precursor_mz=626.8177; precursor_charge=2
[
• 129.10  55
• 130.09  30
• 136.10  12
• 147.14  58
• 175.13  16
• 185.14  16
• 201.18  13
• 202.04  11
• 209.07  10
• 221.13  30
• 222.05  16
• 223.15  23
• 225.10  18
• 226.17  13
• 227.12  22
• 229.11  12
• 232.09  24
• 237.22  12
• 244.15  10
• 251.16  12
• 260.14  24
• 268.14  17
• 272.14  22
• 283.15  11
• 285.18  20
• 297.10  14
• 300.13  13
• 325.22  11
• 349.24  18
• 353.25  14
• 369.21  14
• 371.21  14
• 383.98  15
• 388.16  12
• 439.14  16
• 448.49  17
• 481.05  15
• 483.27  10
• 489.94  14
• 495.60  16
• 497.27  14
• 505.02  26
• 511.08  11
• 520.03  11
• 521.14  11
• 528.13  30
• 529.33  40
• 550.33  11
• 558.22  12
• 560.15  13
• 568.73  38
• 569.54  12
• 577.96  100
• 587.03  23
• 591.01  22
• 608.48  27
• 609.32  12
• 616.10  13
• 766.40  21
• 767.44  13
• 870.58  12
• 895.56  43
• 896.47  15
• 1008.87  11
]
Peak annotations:
- 147.14: y1
- 260.14: y2
- 529.33: y5-H3PO4
- 766.40: b7-H3PO4
- 895.56: b8-H3PO4
- 129.10: a1
- 577.96: precursor-H3PO4²⁺
- 767.44: b7-H3PO4 iso1
- 896.47: b8-H3PO4 iso1
Top candidate: RLNEIS[+79.9663]AELK
Reliability: very strong
Calculated mass: 1251.6224 Da | Error: -1.3 ppm | Intensity explained: 29% | Bond coverage: 2 of 9 | Observed mass: 1251.621 Da

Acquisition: Organism(s): Mus musculus. The instrument was Orbitrap Fusion Lumos. Fragments were measured at unit resolution, so match them within 0.5 m/z.